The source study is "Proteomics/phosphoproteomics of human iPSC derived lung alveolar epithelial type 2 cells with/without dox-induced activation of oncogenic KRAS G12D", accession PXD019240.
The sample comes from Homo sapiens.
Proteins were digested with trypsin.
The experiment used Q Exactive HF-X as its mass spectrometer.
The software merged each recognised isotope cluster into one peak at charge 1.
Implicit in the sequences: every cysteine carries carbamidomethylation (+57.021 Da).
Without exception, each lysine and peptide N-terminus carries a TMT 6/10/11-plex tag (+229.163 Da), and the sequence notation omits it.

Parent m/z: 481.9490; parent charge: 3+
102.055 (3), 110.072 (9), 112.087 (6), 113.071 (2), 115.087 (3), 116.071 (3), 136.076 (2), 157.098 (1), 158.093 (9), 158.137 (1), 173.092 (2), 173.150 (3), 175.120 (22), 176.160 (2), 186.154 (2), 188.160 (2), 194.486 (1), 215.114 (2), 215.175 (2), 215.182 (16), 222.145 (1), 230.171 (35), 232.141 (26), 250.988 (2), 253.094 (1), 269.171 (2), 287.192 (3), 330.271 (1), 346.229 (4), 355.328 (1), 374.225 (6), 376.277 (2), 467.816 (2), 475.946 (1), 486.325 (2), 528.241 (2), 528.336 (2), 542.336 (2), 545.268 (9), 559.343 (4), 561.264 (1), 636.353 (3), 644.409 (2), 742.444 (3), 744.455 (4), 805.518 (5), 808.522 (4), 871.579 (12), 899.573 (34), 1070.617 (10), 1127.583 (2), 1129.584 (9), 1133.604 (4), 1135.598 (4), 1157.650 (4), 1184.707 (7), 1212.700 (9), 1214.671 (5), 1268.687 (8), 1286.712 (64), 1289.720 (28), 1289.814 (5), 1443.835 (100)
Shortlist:
* GSPAKPSEGR - 0.99
PTMs: only the fixed ones; Error: +0.3 ppm; Protein match: Isoform 2 of NADH dehydrogenase [ubiquinone] flavoprotein 3, mitochondrial (NDUFV3, P56181-2); Protein's organism: Homo sapiens; Observed mass: 1442.825 Da; Stretches of unproven order: P3-K5, P6-S7
Annotated peaks: 175.12 = y1, 232.14 = y2, 545.27 = y5, 1070.62 = y8, 1157.65 = y9, 287.19 = b1, 374.23 = b2, 899.57 = b5, 542.34 = b7^2, 1212.70 = b8, 158.09 = y1-17, 215.11 = y2-17, 528.24 = y5-17, 346.23 = a2, 871.58 = a5, 1184.71 = a8, 475.95 = p-18^3, 1443.84 = p, 102.06 = E immonium, 112.09 = R-17 immonium, 230.17 = cleaved tag